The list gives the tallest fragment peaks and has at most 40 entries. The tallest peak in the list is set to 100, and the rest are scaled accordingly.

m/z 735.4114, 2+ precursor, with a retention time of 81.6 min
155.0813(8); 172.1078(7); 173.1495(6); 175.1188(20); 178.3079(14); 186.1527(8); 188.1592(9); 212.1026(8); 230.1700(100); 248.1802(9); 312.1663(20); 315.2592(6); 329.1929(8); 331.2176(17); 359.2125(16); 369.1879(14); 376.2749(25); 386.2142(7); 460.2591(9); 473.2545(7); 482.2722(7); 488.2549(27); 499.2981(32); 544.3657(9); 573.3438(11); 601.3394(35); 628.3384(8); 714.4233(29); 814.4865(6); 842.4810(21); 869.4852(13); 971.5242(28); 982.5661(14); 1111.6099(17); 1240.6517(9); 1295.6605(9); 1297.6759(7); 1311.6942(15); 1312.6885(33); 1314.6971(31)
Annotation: 175.12 y1; 329.19 y3; 386.21 y4; 499.30 y5; 628.34 y6; 869.49 y8; 982.57 y9; 1111.61 y10; 359.21 b1; 488.25 b2; 601.34 b3; 714.42 b4; 842.48 b5; 971.52 b6; 312.17 y3-NH3; 369.19 y4-NH3; 482.27 y5-NH3; 331.22 a1; 460.26 a2; 573.34 a3; 814.49 a5; 155.08 internal-GP; 212.10 internal-GPG; 230.17 intact tag
Assignment: (tmt)-EELIQELGPGR, probability 99%
Intensity explained: 70% | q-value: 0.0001 | Protein match: Cytochrome P450 2S1 (Cyp2s1, Q9DBX6) | Position in protein: 331-341 | Species: Mus musculus | Order not shown by the fragments: P9-G10

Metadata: Sampled organism(s): Mus musculus. Sample details: material: jejunal tissue. The peptides result from digestion with trypsin. For these measurements the instrument was Orbitrap Fusion Lumos and fragmentation was done by HCD.